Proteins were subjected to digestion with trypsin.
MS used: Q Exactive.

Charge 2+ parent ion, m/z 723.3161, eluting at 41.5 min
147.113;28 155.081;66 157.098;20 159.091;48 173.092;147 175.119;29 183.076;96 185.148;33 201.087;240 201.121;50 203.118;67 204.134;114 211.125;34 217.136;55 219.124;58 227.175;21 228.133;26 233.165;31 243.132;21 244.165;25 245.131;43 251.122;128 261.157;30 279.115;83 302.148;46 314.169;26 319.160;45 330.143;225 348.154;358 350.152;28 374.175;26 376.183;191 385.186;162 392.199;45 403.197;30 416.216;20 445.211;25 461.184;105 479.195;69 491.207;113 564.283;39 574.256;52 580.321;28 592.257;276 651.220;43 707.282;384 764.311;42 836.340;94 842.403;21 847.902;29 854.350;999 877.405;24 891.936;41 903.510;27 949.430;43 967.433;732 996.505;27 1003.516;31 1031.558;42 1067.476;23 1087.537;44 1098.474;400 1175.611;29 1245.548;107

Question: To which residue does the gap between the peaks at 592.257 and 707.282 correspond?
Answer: The interval measures 115.025 and matches aspartate (D), residue mass 115.027.

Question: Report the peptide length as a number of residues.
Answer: Peptide length = 13 residues.

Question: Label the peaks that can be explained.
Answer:
147.113 → y1+ +K
204.134 → y2+ +G
319.160 → y3+ +D
376.183 → y4+ +G
491.207 → y5+ +D
592.257 → y6+ +T
707.282 → y7+ +D
854.350 → y8+ +F
967.433 → y9+ +L
1098.474 → y10+ +M
1245.548 → y11+ +F
201.087 → b2+ +EA
348.154 → b3+ +F
479.195 → b4+ +M
836.340 → y8-H2O+
949.430 → y9-H2O+
183.076 → b2-H2O+
330.143 → b3-H2O+
461.184 → b4-H2O+
173.092 → a2+
217.136 → internal-ML-CO
233.165 → internal-LF-CO
245.131 → internal-ML
251.122 → internal-FM-CO
261.157 → internal-LF
279.115 → internal-FM
350.152 → internal-AFM
392.199 → internal-FML

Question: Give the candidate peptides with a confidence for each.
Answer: {"EAFMLFDTDGDGK": "99%"}

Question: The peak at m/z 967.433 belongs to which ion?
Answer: Ion y9+ is the peak at m/z 967.433: the last 9 residues (LFDTDGDGK), charge 1+.

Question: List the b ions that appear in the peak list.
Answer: b2, b3 and b4.

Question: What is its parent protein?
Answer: Probable calcium-binding protein CML13 (CML13, Q94AZ4), residues 16 to 28 (not unique: other genes encoding it, 3).

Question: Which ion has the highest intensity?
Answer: The peak at m/z 854.350 is assigned to y8+, which represents the last 8 residues (FDTDGDGK), charge 1+.